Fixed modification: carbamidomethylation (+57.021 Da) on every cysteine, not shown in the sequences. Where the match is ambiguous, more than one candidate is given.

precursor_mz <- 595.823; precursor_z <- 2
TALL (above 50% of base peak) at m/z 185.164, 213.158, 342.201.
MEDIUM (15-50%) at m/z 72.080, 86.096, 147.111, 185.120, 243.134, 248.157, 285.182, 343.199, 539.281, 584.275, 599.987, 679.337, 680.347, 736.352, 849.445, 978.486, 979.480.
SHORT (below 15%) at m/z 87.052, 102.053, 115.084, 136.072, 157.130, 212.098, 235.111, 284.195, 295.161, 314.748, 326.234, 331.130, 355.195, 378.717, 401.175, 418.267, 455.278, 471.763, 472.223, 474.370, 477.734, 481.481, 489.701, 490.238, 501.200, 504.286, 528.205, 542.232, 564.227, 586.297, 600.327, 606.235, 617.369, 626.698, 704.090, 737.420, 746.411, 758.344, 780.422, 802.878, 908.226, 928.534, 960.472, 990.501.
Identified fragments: 72.080 is immonium V | 86.096 is immonium L/I | 102.053 is immonium E | 136.072 is immonium Y | 147.111 is y1 | 185.164 is a2 | 213.158 is b2 | 243.134 is internal EL | 248.157 is y2 | 342.201 is b3 | 455.278 is b4 | 539.281 is y10²⁺ | 679.337 is y6 | 736.352 is y7 | 780.422 is b8 | 849.445 is y8 | 960.472 is y9-H2O | 978.486 is y9
Peptide: IVELGGPNYTK, 0.99
Mods: none | Monoisotopic mass: 1189.6343 Da | Cleavages seen: 8 of 10 | From protein: Pre-mRNA-splicing factor ISY1-like protein (L484_022747, W9SMM7) | Position in protein: 92-102

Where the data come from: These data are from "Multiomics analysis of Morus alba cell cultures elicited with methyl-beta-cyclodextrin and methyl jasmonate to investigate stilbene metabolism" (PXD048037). The sample was prepared from Morus alba. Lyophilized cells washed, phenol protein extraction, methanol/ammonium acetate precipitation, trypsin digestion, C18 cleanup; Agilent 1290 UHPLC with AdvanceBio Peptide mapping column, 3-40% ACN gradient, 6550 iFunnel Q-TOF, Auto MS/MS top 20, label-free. The sample: material: suspension culture cells; extract: total protein, phenol extraction, tryptic digest. Digestion: trypsin. Measured on 6550 iFunnel Q-TOF LC/MS (CID).